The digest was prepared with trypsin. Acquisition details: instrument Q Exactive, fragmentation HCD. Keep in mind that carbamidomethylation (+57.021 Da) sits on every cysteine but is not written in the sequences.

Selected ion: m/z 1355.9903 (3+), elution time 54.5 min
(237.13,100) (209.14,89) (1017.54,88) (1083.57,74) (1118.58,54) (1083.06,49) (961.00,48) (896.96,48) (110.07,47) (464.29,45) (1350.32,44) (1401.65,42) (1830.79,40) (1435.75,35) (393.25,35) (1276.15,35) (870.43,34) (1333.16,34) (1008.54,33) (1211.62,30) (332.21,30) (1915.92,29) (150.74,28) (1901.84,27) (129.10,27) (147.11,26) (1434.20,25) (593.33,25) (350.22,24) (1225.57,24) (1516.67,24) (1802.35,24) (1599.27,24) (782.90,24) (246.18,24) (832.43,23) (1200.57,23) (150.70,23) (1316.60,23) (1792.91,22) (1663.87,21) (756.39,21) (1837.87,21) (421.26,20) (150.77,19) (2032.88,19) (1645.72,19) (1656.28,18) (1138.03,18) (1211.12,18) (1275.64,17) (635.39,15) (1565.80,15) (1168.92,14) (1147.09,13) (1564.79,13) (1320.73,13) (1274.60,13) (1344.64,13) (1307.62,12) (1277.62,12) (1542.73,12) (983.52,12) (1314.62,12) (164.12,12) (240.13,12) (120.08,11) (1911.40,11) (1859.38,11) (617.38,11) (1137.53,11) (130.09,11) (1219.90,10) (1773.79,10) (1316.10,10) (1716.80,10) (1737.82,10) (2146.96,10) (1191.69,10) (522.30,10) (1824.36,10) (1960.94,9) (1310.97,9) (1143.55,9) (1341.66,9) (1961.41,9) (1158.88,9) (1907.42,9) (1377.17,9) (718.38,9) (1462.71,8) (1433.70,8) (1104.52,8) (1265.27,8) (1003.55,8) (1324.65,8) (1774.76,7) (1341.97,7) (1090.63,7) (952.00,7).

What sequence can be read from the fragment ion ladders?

Precursor m/z 1355.9903, charge 3+, neutral mass 4064.949 Da.

From a start of water plus a proton (19.018), the y ions read from the C-terminal end:
y1 147.11: +128.09 = K
y2 246.18: +99.07 = V
y3 393.25: +147.07 = F
y4 464.29: +71.04 = A
y5 593.33: +129.04 = E
y6 756.39: +163.06 = Y
y7 870.43: +114.04 = N
y8 983.52: +113.09 = L/I
y9 1143.55: +160.03 = C(+57.02)
y10 1200.57: +57.02 = G
y11 1314.62: +114.05 = N
y12 1401.65: +87.03 = S
y13 1516.67: +115.02 = D
y14 1645.72: +129.05 = E
y15 1773.79: +128.07 = Q
y16 1830.79: +57.00 = G
y17 1901.84: +71.05 = A
y18 2032.88: +131.04 = M
Intact peptide (MH+) less the final y ion: 2033.08 = residues left unassigned

b ladder from the N-terminus, baseline proton = 1.007:
b2 237.13: +236.12 = a mass that would fit H + V
b3 350.22: +113.09 = L/I
b4 421.26: +71.04 = A
b5 522.30: +101.04 = T
b6 635.39: +113.09 = L/I
b? 1090.63: +455.24 = residues left unassigned
b? 1191.69: +101.06 = T
b? 1320.73: +129.04 = E
b? 1435.75: +115.02 = D
b? 1564.79: +129.04 = E
b? 1663.87: +99.08 = V
b? 1792.91: +129.04 = E

Given the precursor mass, the b ion at 1792.91 and the y ion at 2032.88 break bonds that are 241.17 apart: a mass that would fit K + L/I

Reading, N- to C-terminus: {236.12}LATL{455.24}TEDEVE{241.17}MAGQEDSNGCLNYEAFVK (unresolved stretches are given as masses). Mass does not tell L from I, so L stands for either.

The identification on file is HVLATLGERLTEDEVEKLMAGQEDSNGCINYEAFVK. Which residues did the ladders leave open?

236.12 = HV (calculated 236.127)
455.24 = GERL (calculated 455.249)
241.17 = KL (calculated 241.179)
Calculated mass 4064.946 Da; observed 4064.949 Da.

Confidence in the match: near certain
Matched peaks: b2+ 237.13, a2+ 209.14, b18++ 1017.54, b19++ 13C 1083.57, b20++ 1118.58, b19++ 1083.06, b17++ 961.00, b16++ 896.96, immonium H 110.07, y4+ 464.29, y12+ 1401.65, y16+ 1830.79, b13+ 1435.75, y3+ 393.25, b23++ 13C 1276.15, y7+ 870.43, b24++ 1333.16, b18-H2O++ 1008.54, b22++ 13C 1211.62, b3-H2O+ 332.21, y17+ 1901.84, y1-H2O+ 129.10, y1+ 147.11, b26++ 13C 1434.20, y5+ 593.33, b3+ 350.22, y13+ 1516.67, b14++ 782.90, y2+ 246.18, b15++ 832.43, y10+ 1200.57, y23++ 13C 1316.60, b16+ 1792.91, b15+ 1663.87, y6+ 756.39, b4+ 421.26, y18+ 2032.88, y14+ 1645.72, y20++ 13C 1138.03, b22++ 1211.12, b23++ 1275.64, b6+ 635.39, b14+ 13C 1565.80, b21++ 1147.09, b14+ 1564.79, b12+ 1320.73, y8+ 983.52, y11+ 1314.62, immonium F 120.08, b6-H2O+ 617.38, y20++ 1137.53, y1-NH3+ 130.09, y15+ 1773.79, y23++ 1316.10, b11+ 1191.69, b5+ 522.30, y9+ 1143.55, b13++ 718.38, b26++ 1433.70, b24-NH3++ 1324.65, b10+ 1090.63, b17-H2O++ 952.00